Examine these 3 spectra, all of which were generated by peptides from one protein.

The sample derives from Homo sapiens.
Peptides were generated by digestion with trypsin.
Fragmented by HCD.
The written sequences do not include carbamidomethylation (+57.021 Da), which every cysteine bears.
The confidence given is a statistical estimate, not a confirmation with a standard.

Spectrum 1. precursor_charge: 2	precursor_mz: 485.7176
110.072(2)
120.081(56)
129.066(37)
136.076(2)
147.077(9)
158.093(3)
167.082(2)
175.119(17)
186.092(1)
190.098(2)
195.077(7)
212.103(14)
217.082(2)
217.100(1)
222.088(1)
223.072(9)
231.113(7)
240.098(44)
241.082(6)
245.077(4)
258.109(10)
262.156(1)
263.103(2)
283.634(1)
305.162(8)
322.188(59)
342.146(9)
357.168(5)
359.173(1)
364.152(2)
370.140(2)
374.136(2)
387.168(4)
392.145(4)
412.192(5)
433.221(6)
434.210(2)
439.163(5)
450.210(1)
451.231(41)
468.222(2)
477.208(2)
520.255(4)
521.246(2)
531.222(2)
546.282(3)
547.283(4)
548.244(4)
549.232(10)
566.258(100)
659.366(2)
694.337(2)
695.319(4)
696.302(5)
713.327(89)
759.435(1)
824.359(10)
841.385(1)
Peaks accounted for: 175.119 -> y1, 322.188 -> y2, 451.231 -> y3, 566.258 -> y4, 283.634 -> y4²⁺, 713.327 -> y5, 357.168 -> y5²⁺, 841.385 -> y6, 258.109 -> b2, 158.093 -> y1-NH3, 305.162 -> y2-NH3, 433.221 -> y3-H2O, 548.244 -> y4-H2O, 549.232 -> y4-NH3, 695.319 -> y5-H2O, 696.302 -> y5-NH3, 824.359 -> y6-NH3, 412.192 -> y6-H2O²⁺, 240.098 -> b2-H2O, 241.082 -> b2-NH3, 387.168 -> b3-H2O, 477.208 -> precursor-NH3²⁺, 217.082 -> internal N(+0.98)E-CO, 245.077 -> internal N(+0.98)E, 263.103 -> internal FN(+0.98), 374.136 -> internal FN(+0.98)E-H2O, 392.145 -> internal FN(+0.98)E, 120.081 -> imm. F
Candidate sequences:
- EQFN(+0.98)EFR - secure

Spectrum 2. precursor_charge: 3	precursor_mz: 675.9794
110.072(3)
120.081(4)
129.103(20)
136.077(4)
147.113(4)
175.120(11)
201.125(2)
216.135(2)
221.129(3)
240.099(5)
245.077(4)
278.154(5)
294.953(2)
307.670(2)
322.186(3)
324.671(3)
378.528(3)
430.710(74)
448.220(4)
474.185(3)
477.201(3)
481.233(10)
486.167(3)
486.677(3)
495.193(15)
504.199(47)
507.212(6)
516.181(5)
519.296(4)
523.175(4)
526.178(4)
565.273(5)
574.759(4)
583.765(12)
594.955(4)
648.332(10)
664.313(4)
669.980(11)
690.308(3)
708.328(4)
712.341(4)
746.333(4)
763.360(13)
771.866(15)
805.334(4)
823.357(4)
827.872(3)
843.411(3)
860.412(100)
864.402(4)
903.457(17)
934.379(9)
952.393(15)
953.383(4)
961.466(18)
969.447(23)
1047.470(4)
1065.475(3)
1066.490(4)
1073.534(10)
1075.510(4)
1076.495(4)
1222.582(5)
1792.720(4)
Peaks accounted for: 175.120 -> y1, 519.296 -> y4, 648.332 -> y5, 324.671 -> y5²⁺, 763.360 -> y6, 860.412 -> y7, 430.710 -> y7²⁺, 961.466 -> y8, 481.233 -> y8²⁺, 245.077 -> b2, 708.328 -> b6, 823.357 -> b7, 952.393 -> b8, 1065.475 -> b9, 583.765 -> b10²⁺, 746.333 -> y6-NH3, 690.308 -> b6-H2O, 805.334 -> b7-H2O, 934.379 -> b8-H2O, 1047.470 -> b9-H2O, 574.759 -> b10-H2O²⁺, 669.980 -> precursor-H2O³⁺, 216.135 -> internal SK, 120.081 -> imm. F
Candidate sequences:
- EDSKTFDQ(+0.98)LTPDESKER - secure

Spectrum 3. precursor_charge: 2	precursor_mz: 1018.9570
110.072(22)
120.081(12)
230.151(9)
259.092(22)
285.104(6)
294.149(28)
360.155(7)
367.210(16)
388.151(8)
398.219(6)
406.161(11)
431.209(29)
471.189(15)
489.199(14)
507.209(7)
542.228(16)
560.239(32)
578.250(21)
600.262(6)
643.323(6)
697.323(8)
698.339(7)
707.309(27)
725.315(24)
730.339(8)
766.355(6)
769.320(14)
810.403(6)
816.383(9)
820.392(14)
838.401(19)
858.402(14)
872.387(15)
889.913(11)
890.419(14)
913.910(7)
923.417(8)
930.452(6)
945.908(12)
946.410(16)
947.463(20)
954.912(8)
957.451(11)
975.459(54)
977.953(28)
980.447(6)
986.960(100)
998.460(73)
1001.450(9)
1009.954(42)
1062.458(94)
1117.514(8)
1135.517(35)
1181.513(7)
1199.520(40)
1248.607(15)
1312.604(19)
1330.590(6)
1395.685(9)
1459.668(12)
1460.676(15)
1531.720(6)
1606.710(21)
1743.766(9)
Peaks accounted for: 294.149 -> y2, 431.209 -> y3, 1062.458 -> y8, 1199.520 -> y9, 600.262 -> y9²⁺, 1312.604 -> y10, 1459.668 -> y11, 730.339 -> y11²⁺, 816.383 -> y13²⁺, 889.913 -> y14²⁺, 259.092 -> b2, 406.161 -> b3, 507.209 -> b4, 578.250 -> b5, 725.315 -> b6, 838.401 -> b7, 975.459 -> b8, 1330.590 -> b11, 1606.710 -> b13, 1743.766 -> b14, 872.387 -> b14²⁺, 945.908 -> b15²⁺, 230.151 -> y2-CH4SO, 367.210 -> y3-CH4SO, 643.323 -> y5-CH4SO, 998.460 -> y8-CH4SO, 1135.517 -> y9-CH4SO, 1181.513 -> y9-H2O, 1248.607 -> y10-CH4SO, 698.339 -> y11-CH4SO²⁺, 388.151 -> b3-H2O, 489.199 -> b4-H2O, 820.392 -> b7-H2O, 957.451 -> b8-H2O, 697.323 -> a6, 810.403 -> a7, 947.463 -> a8, 986.960 -> precursor-CH4SO²⁺, 1009.954 -> precursor-H2O²⁺, 285.104 -> internal HM(+15.99), 398.219 -> internal FLH, 769.320 -> internal PEEFEH, 110.072 -> imm. H, 120.081 -> imm. F, 890.419 -> y14²⁺ 13C, 946.410 -> b15²⁺ 13C, 1460.676 -> y11 13C
Candidate sequences:
- EEFTAFLHPEEFEHM(+15.99)K - secure

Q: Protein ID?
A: Reticulocalbin-1 (RCN1, Q15293).

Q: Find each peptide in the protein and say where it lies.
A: EDSKTFDQLTPDESKER (67-83), EEFTAFLHPEEFEHMK (189-204), EQFNEFR (250-256).

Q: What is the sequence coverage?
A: Of 331 residues, they cover 40 (12%).